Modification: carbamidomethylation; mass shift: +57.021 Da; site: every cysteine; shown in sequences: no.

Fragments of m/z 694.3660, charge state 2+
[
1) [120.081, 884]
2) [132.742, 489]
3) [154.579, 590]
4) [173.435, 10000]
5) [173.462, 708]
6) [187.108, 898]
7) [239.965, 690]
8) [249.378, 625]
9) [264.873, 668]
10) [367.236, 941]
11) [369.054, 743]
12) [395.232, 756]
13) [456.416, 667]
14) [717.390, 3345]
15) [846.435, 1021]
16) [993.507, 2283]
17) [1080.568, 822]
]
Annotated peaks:
120.08	immonium F
367.24	a4
395.23	b4
717.39	y7
846.44	y8
993.51	y9
Call: (pyro)-QVAIFEPSGSTLR
Confidence in the match: 90%
Modified residues: cyclisation to pyroglutamate on the N-terminus; Molecular formula: C62H98N16O20; Error: +2.2 ppm; Matched intensity: 35%; Protein: Intraflagellar transport protein 140 homolog (Ift140, E9PY46); Position in protein: 463-475; Protein's organism: Mus musculus; Neutral mass: 1386.717 Da

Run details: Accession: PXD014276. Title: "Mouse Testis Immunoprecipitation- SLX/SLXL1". The sample derives from Mus musculus. Recorded for this sample: material: testis lysate; treatment: SLX/SLXL1 antibody immunoprecipitation. The protease here was trypsin. MS/MS fragmentation: HCD.